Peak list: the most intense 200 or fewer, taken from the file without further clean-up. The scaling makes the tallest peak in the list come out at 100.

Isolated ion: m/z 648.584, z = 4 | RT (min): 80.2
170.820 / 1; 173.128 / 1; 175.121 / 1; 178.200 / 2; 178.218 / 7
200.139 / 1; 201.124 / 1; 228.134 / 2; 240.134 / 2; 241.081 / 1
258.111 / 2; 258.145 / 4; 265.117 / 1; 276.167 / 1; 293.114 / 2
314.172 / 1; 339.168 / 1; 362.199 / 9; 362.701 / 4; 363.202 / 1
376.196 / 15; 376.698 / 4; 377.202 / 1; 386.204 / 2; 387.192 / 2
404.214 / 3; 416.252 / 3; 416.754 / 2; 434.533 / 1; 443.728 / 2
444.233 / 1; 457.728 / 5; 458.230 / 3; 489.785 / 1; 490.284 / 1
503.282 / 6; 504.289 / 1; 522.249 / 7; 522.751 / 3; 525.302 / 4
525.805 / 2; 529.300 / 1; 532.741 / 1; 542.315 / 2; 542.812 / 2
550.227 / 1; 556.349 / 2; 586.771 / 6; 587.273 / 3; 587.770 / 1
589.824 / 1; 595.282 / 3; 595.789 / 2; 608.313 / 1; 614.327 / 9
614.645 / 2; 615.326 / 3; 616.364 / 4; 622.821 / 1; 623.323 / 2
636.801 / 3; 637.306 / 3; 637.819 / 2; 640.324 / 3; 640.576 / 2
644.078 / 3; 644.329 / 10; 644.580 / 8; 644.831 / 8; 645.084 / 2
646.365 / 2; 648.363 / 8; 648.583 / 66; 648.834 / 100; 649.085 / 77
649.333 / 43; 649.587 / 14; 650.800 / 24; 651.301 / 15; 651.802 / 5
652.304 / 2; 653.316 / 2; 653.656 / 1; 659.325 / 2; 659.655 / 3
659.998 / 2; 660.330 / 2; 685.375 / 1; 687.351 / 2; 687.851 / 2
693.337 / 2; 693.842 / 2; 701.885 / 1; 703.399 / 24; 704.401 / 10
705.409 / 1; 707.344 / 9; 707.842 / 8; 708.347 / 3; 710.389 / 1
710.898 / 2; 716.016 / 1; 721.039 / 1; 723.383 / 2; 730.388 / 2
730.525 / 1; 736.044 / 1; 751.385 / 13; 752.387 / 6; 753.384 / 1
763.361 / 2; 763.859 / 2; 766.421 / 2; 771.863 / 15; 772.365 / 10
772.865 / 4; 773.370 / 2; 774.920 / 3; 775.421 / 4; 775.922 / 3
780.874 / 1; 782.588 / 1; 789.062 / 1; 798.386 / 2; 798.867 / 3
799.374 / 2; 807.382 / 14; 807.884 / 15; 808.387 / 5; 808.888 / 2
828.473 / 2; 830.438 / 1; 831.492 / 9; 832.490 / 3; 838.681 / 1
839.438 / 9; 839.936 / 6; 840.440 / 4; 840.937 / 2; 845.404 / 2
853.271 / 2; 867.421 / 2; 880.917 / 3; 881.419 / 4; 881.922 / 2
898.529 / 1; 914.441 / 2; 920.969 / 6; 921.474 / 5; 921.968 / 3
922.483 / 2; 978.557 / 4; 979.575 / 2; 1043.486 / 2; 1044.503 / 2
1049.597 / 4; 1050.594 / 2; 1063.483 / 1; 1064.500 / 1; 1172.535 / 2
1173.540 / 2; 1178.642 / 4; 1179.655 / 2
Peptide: NLRTEHYEEQIEAFKSIVQEK
Match probability: 0.99
Share of listed intensity explained: 83%
Bond coverage: 15 of 20
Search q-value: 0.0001
Protein match: Complement component C9 (C9, F7GRY2)
Protein's organism: Macaca mulatta
Neutral mass: 2590.307 Da
Stretches of unproven order: N1-L2, R3-E5, Q19-K21
Peak annotations: 648.834 -> precursor++++ 13C | 649.085 -> precursor++++ 13C2 | 648.583 -> precursor++++ | 649.333 -> precursor++++ 13C3 | 703.399 -> y6+ | 650.800 -> b10++ | 807.884 -> b13++ 13C | 651.301 -> b10++ 13C | 376.196 -> b6++ | 771.863 -> b12++ | 807.382 -> b13++ | 751.385 -> b6+ | 704.401 -> y6+ 13C | 644.329 -> precursor-NH3++++ | 772.365 -> b12++ 13C | 707.344 -> b11++ | 839.438 -> y14++ | 831.492 -> y7+ | 614.327 -> b5+ | 644.580 -> precursor-NH3++++ 13C | 707.842 -> b11++ 13C | 644.831 -> precursor-NH3++++ 13C2 | 522.249 -> b8++ | 586.771 -> b9++ | 503.282 -> y4+ | 752.387 -> b6+ 13C | 839.936 -> y14++ 13C | 920.969 -> y15++ | 457.728 -> b7++ | 808.387 -> b13++ 13C2 | 921.474 -> y15++ 13C | 651.802 -> b10++ 13C2 | 525.302 -> y9++ | 772.865 -> b12++ 13C2 | 881.419 -> b14++ 13C | 840.440 -> y14++ 13C2 | 376.698 -> b6++ 13C | 258.145 -> y2-H2O+ | 616.364 -> y5+ | 1049.597 -> y9+ | 978.557 -> y8+ | 775.421 -> y13++ 13C | 1178.642 -> y10+ | 880.917 -> b14++ | 774.920 -> y13++ | 921.968 -> y15++ 13C2 | 522.751 -> b8++ 13C | 832.490 -> y7+ 13C | 708.347 -> b11++ 13C2 | 458.230 -> b7++ 13C | 587.273 -> b9++ 13C | 775.922 -> y13++ 13C2 | 416.252 -> y7++ | 404.214 -> y3+ | 644.078 -> precursor-H2O++++ | 798.867 -> b13-NH3++ | 659.655 -> b16+++ 13C | 615.326 -> b5+ 13C | 840.937 -> y14++ 13C3 | 646.365 -> y11++ | 228.134 -> b2+ | 386.204 -> y3-H2O+ | 525.805 -> y9++ 13C | 387.192 -> y3-NH3+ | 1043.486 -> b8+ | 914.441 -> b7+ | 659.998 -> y16+++ | 1172.535 -> b9+ | 645.084 -> precursor-NH3++++ 13C3 | 660.330 -> y16+++ 13C | 1050.594 -> y9+ 13C | 1179.655 -> y10+ 13C | 1173.540 -> b9+ 13C | 808.888 -> b13++ 13C3 | 416.754 -> y7++ 13C | 293.114 -> internal YE | 659.325 -> b16+++ | 799.374 -> b13-NH3++ 13C | 652.304 -> b10++ 13C3 | 773.370 -> b12++ 13C3 | 881.922 -> b14++ 13C2 | 173.128 -> internal SI-CO | 587.770 -> b9++ 13C2 | 489.785 -> y8++ | 200.139 -> a2+ | 830.438 -> y14-H2O++ | 265.117 -> internal YE-CO | 589.824 -> y10++ | 753.384 -> b6+ 13C2 | 490.284 -> y8++ 13C | 701.885 -> y12-NH3++ | 705.409 -> y6+ 13C2 | 504.289 -> y4+ 13C | 710.389 -> y12++ | 363.202 -> internal FKS | 377.202 -> b6++ 13C2 | 314.172 -> internal IEA | 201.124 -> internal SI

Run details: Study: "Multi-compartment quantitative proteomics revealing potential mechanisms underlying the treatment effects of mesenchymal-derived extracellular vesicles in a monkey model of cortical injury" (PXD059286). The sample comes from Macaca mulatta. The sample: material: depleted plasma; health: cortical injury of primary motor cortex; time: 14 days after injury (before second infusion). The enzyme used for digestion was trypsin. The instrument in this experiment was Orbitrap Fusion Lumos; ions were fragmented by HCD.